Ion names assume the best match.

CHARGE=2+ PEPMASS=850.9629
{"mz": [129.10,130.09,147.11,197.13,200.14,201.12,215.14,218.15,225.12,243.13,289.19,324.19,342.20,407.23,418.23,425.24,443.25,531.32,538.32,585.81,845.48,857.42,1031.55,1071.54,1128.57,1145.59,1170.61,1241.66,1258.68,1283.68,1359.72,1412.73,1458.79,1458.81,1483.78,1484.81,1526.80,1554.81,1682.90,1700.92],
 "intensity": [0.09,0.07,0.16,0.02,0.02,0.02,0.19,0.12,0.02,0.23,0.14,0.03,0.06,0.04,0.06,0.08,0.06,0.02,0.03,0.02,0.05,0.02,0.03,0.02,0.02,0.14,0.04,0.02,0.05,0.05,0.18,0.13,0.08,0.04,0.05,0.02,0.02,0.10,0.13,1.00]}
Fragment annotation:
- y1-18, 129.10
- y1-17, 130.09
- y1, 147.11
- y2-18, 200.14
- y2-17, 201.12
- a2, 215.14
- y2, 218.15
- b2-18, 225.12
- b2, 243.13
- y3, 289.19
- b3-18, 324.19
- b3, 342.20
- y4, 418.23
- b4-18, 425.24
- b4, 443.25
- y5, 531.32
- b5-18, 538.32
- b11^2, 585.81
- y8, 845.48
- y10, 1031.55
- y11-17, 1128.57
- y11, 1145.59
- b11, 1170.61
- y12-17, 1241.66
- y12, 1258.68
- b12, 1283.68
- y13, 1359.72
- b13, 1412.73
- y14, 1458.79
- b14, 1483.78
- b15, 1554.81
- precursor, 1700.92
Ranking:
1. EIVTINADRSALEAAK - 99%
Modifications: none | Calculated mass: 1699.9105 Da | Share of listed intensity explained: 91% | Backbone bonds with an ion: 11 of 15 | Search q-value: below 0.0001 | Precursor neutral mass: 1699.911 Da | Residues the ladder does not order: E1-I2, A7-D8, R9-A11

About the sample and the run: Organism of origin: Nitrososphaera viennensis EN76. Experimental condition: strain: EN76; material: cells; treatment: copper limitation (TETA chelator); time: 13 days; extract: TRIzol protein extract. Digestion of the proteins employed trypsin. The spectra were recorded on Q Exactive Plus. Note that fragments of known charge are reported as if singly charged.